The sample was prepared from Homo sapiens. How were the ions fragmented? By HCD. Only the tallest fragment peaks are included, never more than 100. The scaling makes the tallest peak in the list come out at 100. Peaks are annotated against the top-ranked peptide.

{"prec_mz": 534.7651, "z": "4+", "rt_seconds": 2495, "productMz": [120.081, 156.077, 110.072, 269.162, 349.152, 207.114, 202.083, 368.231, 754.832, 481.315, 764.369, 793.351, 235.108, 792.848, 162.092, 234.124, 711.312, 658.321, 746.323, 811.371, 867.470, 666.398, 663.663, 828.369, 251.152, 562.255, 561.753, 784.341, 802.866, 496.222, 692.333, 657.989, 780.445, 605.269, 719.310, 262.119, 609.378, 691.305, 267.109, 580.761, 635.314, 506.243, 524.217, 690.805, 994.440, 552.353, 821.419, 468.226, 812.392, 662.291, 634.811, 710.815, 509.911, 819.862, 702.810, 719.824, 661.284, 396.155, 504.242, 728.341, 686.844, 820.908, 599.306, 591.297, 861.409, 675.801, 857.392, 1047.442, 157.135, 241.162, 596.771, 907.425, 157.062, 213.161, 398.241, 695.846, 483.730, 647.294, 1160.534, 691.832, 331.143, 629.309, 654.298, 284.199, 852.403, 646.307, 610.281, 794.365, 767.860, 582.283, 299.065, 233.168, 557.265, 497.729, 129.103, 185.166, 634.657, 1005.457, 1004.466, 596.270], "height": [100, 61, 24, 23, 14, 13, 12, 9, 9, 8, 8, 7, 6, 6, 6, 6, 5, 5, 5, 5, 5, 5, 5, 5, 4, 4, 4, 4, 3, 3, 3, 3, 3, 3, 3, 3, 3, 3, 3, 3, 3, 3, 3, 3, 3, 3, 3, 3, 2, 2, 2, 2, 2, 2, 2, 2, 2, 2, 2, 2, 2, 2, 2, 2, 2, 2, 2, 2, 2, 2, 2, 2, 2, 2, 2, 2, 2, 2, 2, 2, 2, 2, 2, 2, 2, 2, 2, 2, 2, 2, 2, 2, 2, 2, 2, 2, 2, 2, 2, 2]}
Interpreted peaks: 110.072: imm(H), 120.081: imm(F), 156.077: y1, 185.166: internal LV-CO, 202.083: internal SN, 207.114: a2, 213.161: internal LV, 234.124: internal NF-CO, 235.108: b2, 241.162: y4++, 251.152: y2-H2O, 262.119: internal NF, 267.109: internal HE, 269.162: y2, 284.199: internal ALV, 331.143: b3-H2O, 349.152: b3, 368.231: y3, 396.155: internal HEE, 468.226: a4, 481.315: y4, 496.222: b4, 509.911: y14+++, 524.217: internal EEHQ, 552.353: y5, 562.255: b9-H2O++, 591.297: b5-H2O, 609.378: y6, 634.657: y17+++, 663.663: y18+++, 666.398: y7, 686.844: y13-H2O++, 695.846: y13++, 764.369: y14++, 780.445: y8, 784.341: b14-NH3++, 792.848: b14++, 793.351: b14++ isotope, 812.392: y15-NH3++, 819.862: b15-NH3++, 820.908: y15++, 828.369: b15++, 857.392: b7-H2O, 867.470: y9, 1004.466: b8
Peptide: FSNFIHEEHQSNGGALVLH (confidence 0.99)
Formula: C95H138N28O29 | Calculated monoisotopic mass: 2135.0185 Da | Intensity explained: 73% | Cleavages seen: 16 of 18 | From protein: Lysine-specific demethylase 9 (RSBN1, Q5VWQ0) | Observed mass: 2135.031 Da | Residues whose order the peaks leave open: H9-Q10